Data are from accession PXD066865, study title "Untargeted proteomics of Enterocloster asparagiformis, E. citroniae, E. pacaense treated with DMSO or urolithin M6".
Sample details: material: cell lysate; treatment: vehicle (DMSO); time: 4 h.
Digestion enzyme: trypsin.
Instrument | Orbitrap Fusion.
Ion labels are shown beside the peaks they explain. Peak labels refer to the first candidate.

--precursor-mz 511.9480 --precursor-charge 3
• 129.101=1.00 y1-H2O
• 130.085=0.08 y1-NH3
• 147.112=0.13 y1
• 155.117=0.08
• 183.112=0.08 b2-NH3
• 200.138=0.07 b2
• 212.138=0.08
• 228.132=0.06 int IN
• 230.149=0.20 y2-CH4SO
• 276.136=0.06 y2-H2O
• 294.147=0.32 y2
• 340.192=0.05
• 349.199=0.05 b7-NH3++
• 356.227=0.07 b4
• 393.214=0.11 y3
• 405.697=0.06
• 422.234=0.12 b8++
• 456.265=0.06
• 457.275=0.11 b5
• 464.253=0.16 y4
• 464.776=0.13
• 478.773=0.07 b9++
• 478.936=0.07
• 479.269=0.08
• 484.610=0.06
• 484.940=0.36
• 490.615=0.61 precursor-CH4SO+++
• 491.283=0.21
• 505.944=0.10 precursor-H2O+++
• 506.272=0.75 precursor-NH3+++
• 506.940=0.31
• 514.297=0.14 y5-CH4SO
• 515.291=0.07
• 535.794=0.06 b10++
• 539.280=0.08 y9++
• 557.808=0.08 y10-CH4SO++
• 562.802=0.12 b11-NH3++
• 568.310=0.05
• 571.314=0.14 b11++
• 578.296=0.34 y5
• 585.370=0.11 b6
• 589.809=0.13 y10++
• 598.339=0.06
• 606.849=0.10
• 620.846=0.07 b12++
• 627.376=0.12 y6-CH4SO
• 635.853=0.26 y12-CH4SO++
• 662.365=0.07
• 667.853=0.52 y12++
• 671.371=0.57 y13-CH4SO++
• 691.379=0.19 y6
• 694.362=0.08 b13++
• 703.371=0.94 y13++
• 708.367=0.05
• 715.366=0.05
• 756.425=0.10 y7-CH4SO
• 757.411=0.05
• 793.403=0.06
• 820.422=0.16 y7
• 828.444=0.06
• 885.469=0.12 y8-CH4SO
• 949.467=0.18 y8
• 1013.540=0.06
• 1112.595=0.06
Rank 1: KAGVTKEEINAVM[Oxidation]K
Chance of being right: 99%
Modified residues: oxidation on M13
Elemental formula: C65H116N18O22S
Precursor error: -0.7 ppm
Share of listed intensity explained: 79%
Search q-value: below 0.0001
Order not fixed by the main ion series: G3-V4